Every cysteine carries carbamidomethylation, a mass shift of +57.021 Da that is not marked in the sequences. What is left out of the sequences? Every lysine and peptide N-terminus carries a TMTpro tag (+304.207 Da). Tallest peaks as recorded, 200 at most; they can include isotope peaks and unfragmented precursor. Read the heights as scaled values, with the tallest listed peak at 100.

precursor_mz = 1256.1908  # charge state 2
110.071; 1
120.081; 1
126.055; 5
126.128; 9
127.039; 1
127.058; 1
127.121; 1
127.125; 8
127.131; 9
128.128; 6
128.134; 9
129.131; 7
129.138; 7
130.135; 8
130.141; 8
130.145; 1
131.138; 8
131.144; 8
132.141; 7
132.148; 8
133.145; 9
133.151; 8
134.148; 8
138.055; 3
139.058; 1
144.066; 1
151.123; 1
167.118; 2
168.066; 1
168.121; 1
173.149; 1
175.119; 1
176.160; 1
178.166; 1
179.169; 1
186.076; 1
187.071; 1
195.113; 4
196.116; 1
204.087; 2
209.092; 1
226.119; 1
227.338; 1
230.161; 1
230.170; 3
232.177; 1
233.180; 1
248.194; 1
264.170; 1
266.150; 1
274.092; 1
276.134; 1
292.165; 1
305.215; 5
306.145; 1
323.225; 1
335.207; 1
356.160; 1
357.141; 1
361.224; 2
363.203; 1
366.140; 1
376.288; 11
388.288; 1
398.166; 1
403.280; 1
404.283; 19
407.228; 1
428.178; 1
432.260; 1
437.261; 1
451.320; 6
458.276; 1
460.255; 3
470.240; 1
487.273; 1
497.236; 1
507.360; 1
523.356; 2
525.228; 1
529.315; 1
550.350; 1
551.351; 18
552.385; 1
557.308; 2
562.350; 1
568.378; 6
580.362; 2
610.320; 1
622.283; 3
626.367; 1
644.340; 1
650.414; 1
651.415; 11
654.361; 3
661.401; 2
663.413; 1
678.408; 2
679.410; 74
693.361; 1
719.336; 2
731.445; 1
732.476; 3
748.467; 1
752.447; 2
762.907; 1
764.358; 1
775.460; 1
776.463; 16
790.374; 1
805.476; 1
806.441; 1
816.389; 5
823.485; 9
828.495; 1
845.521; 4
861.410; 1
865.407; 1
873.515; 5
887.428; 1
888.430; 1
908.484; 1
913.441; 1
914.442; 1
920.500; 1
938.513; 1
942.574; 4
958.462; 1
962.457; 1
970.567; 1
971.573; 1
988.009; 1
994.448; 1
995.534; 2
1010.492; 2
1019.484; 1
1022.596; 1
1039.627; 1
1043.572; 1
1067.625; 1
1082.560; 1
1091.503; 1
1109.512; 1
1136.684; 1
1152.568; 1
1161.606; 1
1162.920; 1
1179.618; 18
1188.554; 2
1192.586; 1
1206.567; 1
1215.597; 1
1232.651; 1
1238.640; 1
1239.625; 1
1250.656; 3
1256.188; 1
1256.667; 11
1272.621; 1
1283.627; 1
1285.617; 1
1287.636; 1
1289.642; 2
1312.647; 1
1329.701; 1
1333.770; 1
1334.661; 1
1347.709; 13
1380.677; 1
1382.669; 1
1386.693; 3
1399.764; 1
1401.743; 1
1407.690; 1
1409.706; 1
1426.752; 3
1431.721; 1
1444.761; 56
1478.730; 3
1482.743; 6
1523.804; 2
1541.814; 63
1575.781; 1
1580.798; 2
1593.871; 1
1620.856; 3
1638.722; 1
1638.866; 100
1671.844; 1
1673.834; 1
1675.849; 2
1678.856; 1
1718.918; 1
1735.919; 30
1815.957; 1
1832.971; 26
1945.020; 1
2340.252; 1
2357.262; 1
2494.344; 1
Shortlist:
#1 VFQPPPPPPAPSGDAATEK (confidence 0.99)
PTMs: only the fixed ones
Stretches of unproven order: A16-T17
Identified fragments: 120.08 -> immonium F | 126.13 -> tag reporter | 127.12 -> tag reporter | 127.13 -> tag reporter | 127.13 -> tag reporter | 128.13 -> tag reporter | 128.13 -> tag reporter | 129.13 -> tag reporter | 129.14 -> tag reporter | 130.14 -> tag reporter | 130.14 -> tag reporter | 130.15 -> tag reporter | 131.14 -> tag reporter | 131.14 -> tag reporter | 132.14 -> tag reporter | 132.15 -> tag reporter | 133.15 -> tag reporter | 133.15 -> tag reporter | 134.15 -> tag reporter | 167.12 -> internal-PP-CO | 168.12 -> internal-PP-CO 13C | 187.07 -> internal-DA | 195.11 -> internal-PP | 196.12 -> internal-PP 13C | 226.12 -> internal-QP | 266.15 -> internal-PPA | 276.13 -> internal-FQ | 292.17 -> internal-PPP | 305.22 -> intact tag | 357.14 -> internal-PSGD | 363.20 -> internal-PPPA | 376.29 -> a1 | 404.28 -> b1 | 428.18 -> internal-PSGDA | 451.32 -> y1 | 460.26 -> internal-PPPPA | 470.24 -> internal-FQPP | 523.36 -> a2 | 525.23 -> internal-PAPSGD | 551.35 -> b2 | 557.31 -> internal-PPPPPA | 562.35 -> y2-H2O | 580.36 -> y2 | 651.42 -> a3 | 661.40 -> b3-H2O | 679.41 -> b3 | 748.47 -> a4 | 752.45 -> y4 | 776.46 -> b4 | 805.48 -> y5-H2O | 823.49 -> y5 | 845.52 -> a5 | 873.52 -> b5 | 908.48 -> y16-NH3^2 | 920.50 -> y6-H2O | 938.51 -> y6 | 942.57 -> a6 | 970.57 -> b6 | 971.57 -> b6 13C | 995.53 -> y7 | 1039.63 -> a7 | 1067.63 -> b7 | 1082.56 -> y8 | 1161.61 -> y9-H2O | 1179.62 -> y9 | 1232.65 -> y10-H2O | 1250.66 -> y10 | 1256.19 -> precursor^2 | 1329.70 -> y11-H2O | 1347.71 -> y11 | 1426.75 -> y12-H2O | 1444.76 -> y12 | 1523.80 -> y13-H2O | 1541.81 -> y13 | 1620.86 -> y14-H2O | 1638.87 -> y14 | 1735.92 -> y15 | 1815.96 -> y16-NH3 | 1832.97 -> y16

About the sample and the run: The sample comes from Rattus norvegicus. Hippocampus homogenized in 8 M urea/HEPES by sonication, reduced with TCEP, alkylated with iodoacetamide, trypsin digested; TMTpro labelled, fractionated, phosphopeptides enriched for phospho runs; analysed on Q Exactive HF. Recorded for this sample: material: hippocampus; time: young adult (8 weeks old at start); tmt mix: ethanol gavage and water gavage rats; fraction: 5. The sample was digested using trypsin. Run on Q Exactive HF.